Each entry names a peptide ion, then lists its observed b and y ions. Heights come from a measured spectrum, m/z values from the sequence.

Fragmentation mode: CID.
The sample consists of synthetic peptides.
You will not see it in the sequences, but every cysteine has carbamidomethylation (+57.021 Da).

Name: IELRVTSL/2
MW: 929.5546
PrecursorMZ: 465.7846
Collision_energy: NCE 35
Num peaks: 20
132.1019 1 y(1)
219.1339 31 y(2)
243.1339 48 b(2)
256.6632 1 b(4)++
288.1792 1 y(5)++
306.1974 1 b(5)++
320.1816 5 y(3)
344.7213 1 y(6)++
356.2180 7 b(3)
356.7213 7 b(6)++
400.2372 12 b(7)++
409.2425 2 y(7)++
419.2500 4 y(4)
512.3191 9 b(4)
575.3511 13 y(5)
611.3875 14 b(5)
688.4352 100 y(6)
712.4352 53 b(6)
799.4672 24 b(7)
817.4778 16 y(7)

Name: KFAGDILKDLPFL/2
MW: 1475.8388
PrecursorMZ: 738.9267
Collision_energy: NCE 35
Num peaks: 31
276.1707 4 b(2)
279.1703 9 y(2)
347.2078 3 b(3)
373.2158 1 b(7)++
376.2231 54 y(3)
404.2292 2 b(4)
423.2602 1 y(7)++
437.2633 1 b(8)++
489.3072 15 y(4)
519.2562 19 b(5)
537.3157 3 y(9)++
551.3188 6 b(10)++
599.8452 21 b(11)++
601.3450 7 y(11)++
604.3341 19 y(5)
632.3402 17 b(6)
673.3793 34 b(12)++
674.8792 7 y(12)++
732.4291 12 y(6)
745.4243 15 b(7)
845.5131 25 y(7)
873.5193 16 b(8)
958.5972 28 y(8)
988.5462 22 b(9)
1073.6241 8 y(9)
1101.6302 100 b(10)
1130.6456 13 y(10)
1198.6830 1 b(11)
1201.6827 27 y(11)
1345.7515 1 b(12)
1348.7511 21 y(12)

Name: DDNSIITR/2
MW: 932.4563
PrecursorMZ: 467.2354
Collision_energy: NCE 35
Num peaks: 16
175.1190 7 y(1)
231.0612 13 b(2)
276.1666 31 y(2)
295.1870 1 y(5)++
345.1041 7 b(3)
352.2085 6 y(6)++
389.2507 100 y(3)
409.7220 3 y(7)++
432.1361 22 b(4)
502.3347 32 y(4)
545.2202 32 b(5)
589.3668 24 y(5)
658.3043 14 b(6)
703.4097 31 y(6)
759.3519 5 b(7)
818.4366 1 y(7)

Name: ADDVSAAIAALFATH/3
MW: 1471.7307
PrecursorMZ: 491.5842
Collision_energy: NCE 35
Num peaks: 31
156.0768 6 y(1)
187.0713 4 b(2)
238.1186 2 y(4)++
257.1244 11 y(2)
294.6606 9 y(5)++
302.0983 4 b(3)
328.1616 28 y(3)
330.1792 8 y(6)++
365.6978 15 y(7)++
401.1667 11 b(4)
422.2398 5 y(8)++
475.2299 100 y(4)
493.2769 1 y(10)++
536.7929 4 y(11)++
559.2358 3 b(6)
586.3271 3 y(12)++
588.3140 40 y(5)
630.2729 14 b(7)
643.8406 3 y(13)++
659.3511 40 y(6)
701.3541 2 y(14)++
730.3882 11 y(7)
743.3570 16 b(8)
814.3941 17 b(9)
843.4723 1 y(8)
885.4312 33 b(10)
914.5094 1 y(9)
985.5466 1 y(10)
998.5153 6 b(11)
1072.5786 1 y(11)
1145.5837 1 b(12)

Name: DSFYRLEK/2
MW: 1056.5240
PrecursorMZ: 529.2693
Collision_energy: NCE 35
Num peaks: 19
203.0663 1 b(2)
273.1739 1 y(4)++
276.1554 1 y(2)
335.1532 1 b(5)++
350.1347 1 b(3)
354.7056 1 y(5)++
389.2395 3 y(3)
391.6952 1 b(6)++
428.2398 24 y(6)++
456.2165 1 b(7)++
471.7558 100 y(7)++
513.1980 1 b(4)
545.3406 5 y(4)
669.2991 4 b(5)
708.4039 18 y(5)
782.3832 7 b(6)
855.4723 8 y(6)
911.4258 31 b(7)
942.5043 1 y(7)

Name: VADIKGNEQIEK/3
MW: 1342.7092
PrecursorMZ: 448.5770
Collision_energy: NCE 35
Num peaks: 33
138.5813 1 y(2)++
147.1128 1 y(1)
171.1128 7 b(2)
195.1234 1 y(3)++
259.1526 1 y(4)++
264.1630 1 b(5)++
276.1554 1 y(2)
286.1397 1 b(3)
323.6740 1 y(5)++
349.6952 1 b(7)++
380.6954 1 y(6)++
389.2395 1 y(3)
399.2238 1 b(4)
409.2061 1 y(7)++
414.2165 1 b(8)++
473.2536 2 y(8)++
478.2458 1 b(9)++
517.2980 1 y(4)
527.3188 1 b(5)
529.7957 7 y(9)++
534.7878 1 b(10)++
584.3402 1 b(6)
587.3091 100 y(10)++
599.3091 1 b(11)++
622.8277 48 y(11)++
646.3406 1 y(5)
698.3832 1 b(7)
760.3835 1 y(6)
817.4050 1 y(7)
827.4258 1 b(8)
945.5000 1 y(8)
955.4843 1 b(9)
1068.5684 1 b(10)